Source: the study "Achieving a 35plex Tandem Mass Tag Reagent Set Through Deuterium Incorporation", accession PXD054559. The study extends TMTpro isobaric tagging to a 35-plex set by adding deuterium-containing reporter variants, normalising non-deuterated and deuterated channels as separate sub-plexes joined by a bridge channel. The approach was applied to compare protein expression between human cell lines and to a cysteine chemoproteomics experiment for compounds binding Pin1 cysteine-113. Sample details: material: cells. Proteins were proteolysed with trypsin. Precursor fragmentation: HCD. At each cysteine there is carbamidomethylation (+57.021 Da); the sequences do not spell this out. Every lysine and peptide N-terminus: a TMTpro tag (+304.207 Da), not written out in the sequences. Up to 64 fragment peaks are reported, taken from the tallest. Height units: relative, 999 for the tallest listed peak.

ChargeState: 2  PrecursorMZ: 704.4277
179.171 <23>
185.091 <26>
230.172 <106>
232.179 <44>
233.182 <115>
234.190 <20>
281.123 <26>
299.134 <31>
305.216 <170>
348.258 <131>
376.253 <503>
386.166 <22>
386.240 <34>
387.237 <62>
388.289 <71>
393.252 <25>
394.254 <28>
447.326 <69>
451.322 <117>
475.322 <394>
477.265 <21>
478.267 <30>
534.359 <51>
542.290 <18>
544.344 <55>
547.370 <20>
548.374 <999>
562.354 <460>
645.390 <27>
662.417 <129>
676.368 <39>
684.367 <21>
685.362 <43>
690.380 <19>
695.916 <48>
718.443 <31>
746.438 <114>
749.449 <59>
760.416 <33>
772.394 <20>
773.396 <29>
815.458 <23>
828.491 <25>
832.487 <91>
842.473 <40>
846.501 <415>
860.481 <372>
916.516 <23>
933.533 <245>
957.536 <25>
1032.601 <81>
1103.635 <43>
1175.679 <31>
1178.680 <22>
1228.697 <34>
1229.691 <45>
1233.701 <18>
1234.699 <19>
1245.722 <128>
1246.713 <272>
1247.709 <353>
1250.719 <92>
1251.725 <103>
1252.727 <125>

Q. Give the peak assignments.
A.
  451.322 y1
  548.374 y2
  662.417 y3
  749.449 y4
  846.501 y5
  933.533 y6
  1032.601 y7
  376.253 b1
  475.322 b2
  562.354 b3
  746.438 b5
  860.481 b6
  957.536 b7
  645.390 y3-NH3
  828.491 y5-H2O
  916.516 y6-NH3
  544.344 b3-H2O
  842.473 b6-H2O
  348.258 a1
  447.326 a2
  534.359 a3
  718.443 a5
  832.487 a6
  695.916 p-NH3++
  185.091 int. SP
  281.123 int. PSN-H2O
  299.134 int. PSN
  386.166 int. SPSN
  305.216 intact tag

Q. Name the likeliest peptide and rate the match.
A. AVSPSNPK - firm, 99%

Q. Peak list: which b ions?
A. b1, b2, b3, b5, b6 and b7.

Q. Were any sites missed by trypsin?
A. Missed sites: 0.